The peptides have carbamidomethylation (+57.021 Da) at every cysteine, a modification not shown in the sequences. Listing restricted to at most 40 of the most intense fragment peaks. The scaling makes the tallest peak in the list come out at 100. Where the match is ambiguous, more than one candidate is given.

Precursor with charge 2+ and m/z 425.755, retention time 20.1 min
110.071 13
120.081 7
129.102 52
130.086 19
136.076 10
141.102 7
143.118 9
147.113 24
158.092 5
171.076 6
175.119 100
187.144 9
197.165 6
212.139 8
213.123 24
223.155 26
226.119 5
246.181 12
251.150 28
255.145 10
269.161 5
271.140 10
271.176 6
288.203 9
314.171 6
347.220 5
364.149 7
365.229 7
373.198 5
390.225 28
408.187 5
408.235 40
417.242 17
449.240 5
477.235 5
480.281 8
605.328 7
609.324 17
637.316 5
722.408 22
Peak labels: {"y1-H2O": 129.102, "b4-NH3 2+": 213.123, "y1": 147.113, "y6": 722.408, "y1-NH3": 130.086, "p-NH3 2+": 417.242, "y5": 609.324, "y2": 246.181, "imm Y": 136.076, "y4": 480.281, "b5": 605.328, "int(EAY)": 364.149, "int(LEA)": 314.171, "int(LEAY)": 477.235}
Proposed peptides:
1. KLEAYVK (prob. 0.99)
Chemical formula: C40H67N9O11; Bond coverage: 5 of 6; Organism: Phaffia rhodozyma; Neutral mass: 849.495 Da; Order not fixed by the main ion series: A4-Y5

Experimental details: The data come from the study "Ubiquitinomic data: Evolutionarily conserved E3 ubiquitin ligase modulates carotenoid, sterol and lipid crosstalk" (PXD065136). Species: Phaffia rhodozyma. The study asks how the E3 ubiquitin ligase PTR1 regulates carotenoid, sterol and lipid metabolism in the astaxanthin-producing yeast Xanthophyllomyces dendrorhous. Ubiquitinated peptides from wild-type strain CBS 6938 cells were compared with those from a PTR1-disrupted mutant. Sample conditions: strain: CBS 6938; genotype: wild type; material: cells; time: 12 h culture; extract: K-ε-GG ubiquitin remnant peptide enrichment. Digestion protease: trypsin. MS2 spectra: HCD, acquired on Q Exactive HF-X.